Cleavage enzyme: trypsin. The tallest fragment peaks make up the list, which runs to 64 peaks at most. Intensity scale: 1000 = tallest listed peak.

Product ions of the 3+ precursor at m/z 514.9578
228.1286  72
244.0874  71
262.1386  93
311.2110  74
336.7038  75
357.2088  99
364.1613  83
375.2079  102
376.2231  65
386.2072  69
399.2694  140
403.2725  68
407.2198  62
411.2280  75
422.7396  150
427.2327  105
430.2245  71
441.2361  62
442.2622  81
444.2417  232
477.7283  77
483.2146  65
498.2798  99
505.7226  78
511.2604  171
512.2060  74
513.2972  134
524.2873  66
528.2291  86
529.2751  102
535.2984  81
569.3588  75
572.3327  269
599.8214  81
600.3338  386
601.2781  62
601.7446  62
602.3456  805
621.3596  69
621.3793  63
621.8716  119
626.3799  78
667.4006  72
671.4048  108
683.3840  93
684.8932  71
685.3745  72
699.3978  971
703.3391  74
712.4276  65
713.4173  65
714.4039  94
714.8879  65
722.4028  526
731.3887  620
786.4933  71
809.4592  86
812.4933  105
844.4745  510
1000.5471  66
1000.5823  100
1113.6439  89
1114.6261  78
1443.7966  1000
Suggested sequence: VSDKLGVIENLLDK
Posterior probability: 0.99
Mods: none | Elemental formula: C68H119N17O23 | Monoisotopic mass: 1541.8665 Da | Error: -9.6 ppm | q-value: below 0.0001 | Stretches of unproven order: S2-D3, N10-L12, D13-K14
Ions assigned: {"y2+": 262.1386, "y5+": 602.3456, "y6+": 731.3887, "y7+": 844.4745, "y7++": 422.7396, "y9+": 1000.5471, "y10+": 1113.6439, "y11++": 621.3793, "y13+": 1443.7966, "y13++": 722.4028, "b4+": 430.2245, "b6+": 600.3338, "b7+": 699.3978, "b8+": 812.4933, "y3-H2O+": 357.2088, "a6+": 572.3327, "a7+": 671.4048, "internal SDKL": 444.2417}